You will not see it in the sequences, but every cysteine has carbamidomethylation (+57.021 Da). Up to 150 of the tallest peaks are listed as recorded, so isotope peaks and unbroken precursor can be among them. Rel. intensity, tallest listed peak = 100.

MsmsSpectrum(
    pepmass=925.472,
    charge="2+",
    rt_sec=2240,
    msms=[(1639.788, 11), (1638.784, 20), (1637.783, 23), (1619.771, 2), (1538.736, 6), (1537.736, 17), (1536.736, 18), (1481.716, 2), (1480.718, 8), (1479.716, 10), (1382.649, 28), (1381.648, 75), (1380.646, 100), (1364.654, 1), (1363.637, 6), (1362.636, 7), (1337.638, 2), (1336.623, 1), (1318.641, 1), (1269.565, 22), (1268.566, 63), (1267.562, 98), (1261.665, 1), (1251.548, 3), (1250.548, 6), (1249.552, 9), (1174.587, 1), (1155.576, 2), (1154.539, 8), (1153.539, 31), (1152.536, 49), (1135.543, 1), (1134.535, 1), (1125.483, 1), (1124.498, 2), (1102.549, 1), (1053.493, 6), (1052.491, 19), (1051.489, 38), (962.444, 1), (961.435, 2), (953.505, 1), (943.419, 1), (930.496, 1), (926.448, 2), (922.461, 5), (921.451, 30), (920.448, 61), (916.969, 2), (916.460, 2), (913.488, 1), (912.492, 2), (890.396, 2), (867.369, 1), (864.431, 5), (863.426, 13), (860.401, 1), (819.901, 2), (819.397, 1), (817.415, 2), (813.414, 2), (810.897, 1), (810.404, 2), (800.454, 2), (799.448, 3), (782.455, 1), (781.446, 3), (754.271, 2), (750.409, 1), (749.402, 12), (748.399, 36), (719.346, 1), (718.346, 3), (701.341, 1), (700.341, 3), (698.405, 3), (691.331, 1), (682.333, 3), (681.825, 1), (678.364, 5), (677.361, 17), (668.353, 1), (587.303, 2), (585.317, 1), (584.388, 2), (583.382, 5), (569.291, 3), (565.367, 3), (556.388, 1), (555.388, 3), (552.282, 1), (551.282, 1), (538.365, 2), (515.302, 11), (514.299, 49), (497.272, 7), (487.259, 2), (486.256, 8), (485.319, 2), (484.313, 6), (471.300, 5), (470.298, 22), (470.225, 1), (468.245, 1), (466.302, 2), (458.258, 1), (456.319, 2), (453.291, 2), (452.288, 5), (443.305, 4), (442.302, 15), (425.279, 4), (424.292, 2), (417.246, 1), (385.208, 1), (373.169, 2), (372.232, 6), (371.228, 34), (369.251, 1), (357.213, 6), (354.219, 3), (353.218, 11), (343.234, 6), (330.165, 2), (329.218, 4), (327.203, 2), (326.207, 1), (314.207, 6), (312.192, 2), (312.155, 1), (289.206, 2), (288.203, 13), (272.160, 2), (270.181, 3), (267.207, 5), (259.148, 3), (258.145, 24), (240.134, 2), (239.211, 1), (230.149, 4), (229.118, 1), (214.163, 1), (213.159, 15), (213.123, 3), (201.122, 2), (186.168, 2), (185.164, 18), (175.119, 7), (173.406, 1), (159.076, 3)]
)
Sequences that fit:
1. LVTGVIDTMGDAYPELR - 99%
Modifications: none | Formula: C81H132N20O27S | Share of listed intensity explained: 91% | Cleavages seen: 15 of 16 | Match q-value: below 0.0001 | Taxon: Ferrimicrobium acidiphilum
Assigned peaks: 159.076 -> internal TG | 175.119 -> y1 | 185.164 -> a2 | 186.168 -> a2 iso1 | 201.122 -> internal VT | 213.159 -> b2 | 214.163 -> b2 iso1 | 229.118 -> internal ID | 240.134 -> internal VTG-H2O | 258.145 -> internal VTG | 259.148 -> internal VTG iso1 | 270.181 -> internal GVI | 288.203 -> y2 | 289.206 -> y2 iso1 | 312.155 -> internal IDT-H2O | 314.207 -> b3 | 330.165 -> internal IDT | 343.234 -> a4 | 353.218 -> b4-H2O | 354.219 -> b4-H2O iso1 | 357.213 -> internal VTGV | 371.228 -> b4 | 372.232 -> b4 iso1 | 385.208 -> internal GVID | 417.246 -> y3 | 442.302 -> a5 | 443.305 -> a5 iso1 | 452.288 -> b5-H2O | 453.291 -> b5-H2O iso1 | 470.298 -> b5 | 471.300 -> b5 iso1 | 497.272 -> y4-NH3 | 514.299 -> y4 | 515.302 -> y4 iso1 | 555.388 -> a6 | 556.388 -> a6 iso1 | 565.367 -> b6-H2O | 583.382 -> b6 | 584.388 -> b6 iso1 | 677.361 -> y5 | 678.364 -> y5 iso1 | 681.825 -> y12-H2O++ | 698.405 -> b7 | 748.399 -> y6 | 749.402 -> y6 iso1 | 750.409 -> y6 iso2 | 781.446 -> b8-H2O | 782.455 -> b8-H2O iso1 | 799.448 -> b8 | 800.454 -> b8 iso1 | 819.397 -> y15++ | 819.901 -> y15++ iso1 | 863.426 -> y7 | 864.431 -> y7 iso1 | 912.492 -> b9-H2O | 913.488 -> b9-H2O iso1 | 916.460 -> prec-H2O++ | 916.969 -> prec-H2O++ iso1 | 920.448 -> y8 | 921.451 -> y8 iso1 | 922.461 -> y8 iso2 | 930.496 -> b9 | 1051.489 -> y9 | 1052.491 -> y9 iso1 | 1053.493 -> y9 iso2 | 1102.549 -> b11 | 1134.535 -> y10-H2O | 1135.543 -> y10-H2O iso1 | 1152.536 -> y10 | 1153.539 -> y10 iso1 | 1154.539 -> y10 iso2 | 1155.576 -> b12-H2O | 1249.552 -> y11-H2O | 1250.548 -> y11-H2O iso1 | 1251.548 -> y11-H2O iso2 | 1267.562 -> y11 | 1268.566 -> y11 iso1 | 1269.565 -> y11 iso2 | 1318.641 -> b13-H2O | 1362.636 -> y12-H2O | 1363.637 -> y12-H2O iso1 | 1380.646 -> y12 | 1381.648 -> y12 iso1 | 1382.649 -> y12 iso2 | 1479.716 -> y13 | 1480.718 -> y13 iso1 | 1481.716 -> y13 iso2 | 1536.736 -> y14 | 1537.736 -> y14 iso1 | 1538.736 -> y14 iso2 | 1619.771 -> y15-H2O | 1637.783 -> y15 | 1638.784 -> y15 iso1 | 1639.788 -> y15 iso2

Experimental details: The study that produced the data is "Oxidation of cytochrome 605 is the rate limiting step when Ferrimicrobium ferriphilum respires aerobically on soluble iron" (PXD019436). The sample material stems from Ferrimicrobium acidiphilum DSM 19497. Sample details: strain: DSM 19497; material: cells. Proteins were digested with trypsin. The peptide ions were fragmented by HCD; the mass spectrometer was Orbitrap Fusion.